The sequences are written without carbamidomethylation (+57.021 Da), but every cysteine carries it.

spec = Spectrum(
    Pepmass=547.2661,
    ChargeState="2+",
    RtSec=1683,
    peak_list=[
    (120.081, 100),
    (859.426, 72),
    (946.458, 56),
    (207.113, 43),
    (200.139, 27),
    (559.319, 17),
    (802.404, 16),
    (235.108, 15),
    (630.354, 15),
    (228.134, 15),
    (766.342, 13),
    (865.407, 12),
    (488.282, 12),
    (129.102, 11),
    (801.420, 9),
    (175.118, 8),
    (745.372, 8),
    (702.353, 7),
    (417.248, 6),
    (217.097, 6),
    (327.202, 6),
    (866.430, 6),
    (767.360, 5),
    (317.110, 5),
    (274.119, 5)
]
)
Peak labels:
- 175.118: y1 +R
- 417.248: y3 +LE
- 488.282: y4 +A
- 559.319: y5 +A
- 630.354: y6 +A
- 802.404: y8 +GD
- 859.426: y9 +G
- 946.458: y10 +S
- 235.108: b2 +FS
- 217.097: b2-H2O
- 274.119: b3-H2O
- 207.113: a2
- 317.110: internal SGGD
- 327.202: internal AAAL
- 120.081: imm. F
Peptide: FSGGDAAALER
Est. probability: 0.99
Alternative assignments: none in contention
Elemental formula: C46H72N14O17
Theoretical neutral mass: 1092.5200 Da
Protein: Laminin subunit beta-2 (LAMB2, P55268)
Protein's organism: Homo sapiens
Neutral mass: 1092.518 Da
Order taken from the database: G4-D5, L9-E10

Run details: Sample source (organism): Homo sapiens. Peptides were fragmented with HCD.